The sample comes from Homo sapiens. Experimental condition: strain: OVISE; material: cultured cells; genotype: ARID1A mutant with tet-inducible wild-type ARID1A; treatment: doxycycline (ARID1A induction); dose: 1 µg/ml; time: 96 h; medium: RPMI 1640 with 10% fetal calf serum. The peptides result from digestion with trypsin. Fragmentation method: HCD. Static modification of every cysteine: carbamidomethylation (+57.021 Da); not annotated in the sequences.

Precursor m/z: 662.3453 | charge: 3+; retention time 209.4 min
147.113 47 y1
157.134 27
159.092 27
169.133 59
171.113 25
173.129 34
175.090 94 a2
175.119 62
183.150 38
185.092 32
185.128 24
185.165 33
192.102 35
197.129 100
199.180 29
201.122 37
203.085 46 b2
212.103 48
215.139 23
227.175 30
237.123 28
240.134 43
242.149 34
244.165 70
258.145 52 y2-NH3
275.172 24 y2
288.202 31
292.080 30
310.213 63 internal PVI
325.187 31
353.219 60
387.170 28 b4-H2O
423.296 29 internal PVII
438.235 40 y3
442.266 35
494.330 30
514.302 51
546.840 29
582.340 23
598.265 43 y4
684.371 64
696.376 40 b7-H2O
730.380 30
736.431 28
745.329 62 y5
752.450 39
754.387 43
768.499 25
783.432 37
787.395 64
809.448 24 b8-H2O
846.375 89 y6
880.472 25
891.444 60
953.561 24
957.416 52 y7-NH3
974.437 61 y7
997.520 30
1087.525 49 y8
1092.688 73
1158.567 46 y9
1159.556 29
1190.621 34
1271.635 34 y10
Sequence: AMTTPVIIAIQTFCYQK
Confidence: confident, 99%
Next best: none close
Modifications: only the fixed ones; Elemental formula: C90H145N21O25S2; Theoretical neutral mass: 1984.0162 Da; Error: -1.1 ppm; Bonds covered: 11 of 16; Protein: Solute carrier family 35 member E3 (SLC35E3, Q7Z769); Protein positions: 108-124; Neutral mass: 1984.014 Da; Residues the ladder does not order: A1-M2, T3-I7